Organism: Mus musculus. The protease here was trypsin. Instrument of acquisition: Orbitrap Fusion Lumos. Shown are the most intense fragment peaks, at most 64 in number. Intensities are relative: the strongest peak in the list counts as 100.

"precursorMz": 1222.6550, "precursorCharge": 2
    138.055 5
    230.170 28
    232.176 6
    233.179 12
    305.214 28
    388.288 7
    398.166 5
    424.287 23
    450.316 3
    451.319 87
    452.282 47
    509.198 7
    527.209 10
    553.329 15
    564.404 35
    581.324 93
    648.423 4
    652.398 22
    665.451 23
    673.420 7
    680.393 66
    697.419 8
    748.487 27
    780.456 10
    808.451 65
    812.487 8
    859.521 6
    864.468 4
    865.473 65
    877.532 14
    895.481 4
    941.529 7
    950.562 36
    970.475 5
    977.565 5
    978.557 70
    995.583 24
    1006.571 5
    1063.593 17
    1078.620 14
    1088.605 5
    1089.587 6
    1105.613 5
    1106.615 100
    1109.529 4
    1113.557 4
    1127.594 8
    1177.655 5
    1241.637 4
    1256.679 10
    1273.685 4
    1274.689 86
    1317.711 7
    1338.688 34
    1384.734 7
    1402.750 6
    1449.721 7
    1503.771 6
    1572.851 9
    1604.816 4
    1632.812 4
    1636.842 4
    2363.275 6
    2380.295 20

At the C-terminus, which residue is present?
Lysine, written K.

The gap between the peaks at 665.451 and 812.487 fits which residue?
The peaks are 147.036 apart, matching methionine (M) with oxidation with residue mass 147.035.

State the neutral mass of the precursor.
Mass (neutral) 2443.295 Da, computed as (m/z − 1.00728) × 2.

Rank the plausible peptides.
(tmtpro)-FEVQGLQPNGEEM(ox)TLK(tmtpro)
Confidence in the match: near certain, 99%

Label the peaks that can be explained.
tag ion = 305.21, internal PNGE = 398.17, a1 = 424.29, y1 = 451.32, b1 = 452.28, internal PNGEE = 527.21, a2 = 553.33, y2 = 564.40, b2 = 581.32, y3-17 = 648.42, a3 = 652.40, y3 = 665.45, b3 = 680.39, y4-64 = 748.49, a4 = 780.46, b4 = 808.45, y4 = 812.49, b5 = 865.47, y5-64 = 877.53, y5 = 941.53, a6 = 950.56, b6 = 978.56, y6-64 = 1006.57, y7-64 = 1063.59, a7 = 1078.62, b7-18 = 1088.61, b7-17 = 1089.59, b7 = 1106.62, y7 = 1127.59, y8 = 1241.64, y9-64 = 1274.69, b9 = 1317.71, y9 = 1338.69, y10-64 = 1402.75, y10-17 = 1449.72, b11 = 1503.77, y12-64 = 1572.85, a12 = 1604.82, b12 = 1632.81, y12 = 1636.84

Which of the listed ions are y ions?
y1, y2, y3, y4, y5, y7, y8, y9 and y12.

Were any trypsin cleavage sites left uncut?
No site was missed.

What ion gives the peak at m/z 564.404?
Ion: y2. m/z: 564.404. Corresponds to the last 2 residues (LK), charge 1+.

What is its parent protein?
Ubiquitin-like modifier-activating enzyme 1 (Uba1, Q02053), residues 958 to 973.